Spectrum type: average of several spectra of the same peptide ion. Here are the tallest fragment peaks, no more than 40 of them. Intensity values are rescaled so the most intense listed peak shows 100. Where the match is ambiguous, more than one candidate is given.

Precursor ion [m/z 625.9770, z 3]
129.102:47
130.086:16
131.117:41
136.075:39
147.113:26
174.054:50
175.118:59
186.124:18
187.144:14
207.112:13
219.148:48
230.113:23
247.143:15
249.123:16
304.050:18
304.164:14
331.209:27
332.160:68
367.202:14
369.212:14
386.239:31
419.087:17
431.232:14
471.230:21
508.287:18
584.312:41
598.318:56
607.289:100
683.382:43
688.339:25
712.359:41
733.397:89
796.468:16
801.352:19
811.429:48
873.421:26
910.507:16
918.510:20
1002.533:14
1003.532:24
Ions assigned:
175.12: y1
331.21: y3
471.23: b5
584.31: b6
683.38: b7
688.34: y6
796.47: b8
910.51: b9
Putative peptide: RGAGEIVLNM[Oxidation]MNQDGVR, probability 0.55; alternatively RGAGEIVLNMM[Oxidation]NQDGVR, probability 0.45
The site of the modification is ambiguous.
Protein: Imidazole glycerol phosphate synthase subunit HisF (hisF, P60664); Protein's organism: Escherichia coli

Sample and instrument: This sample is of Escherichia coli origin. Precursors were fragmented using HCD.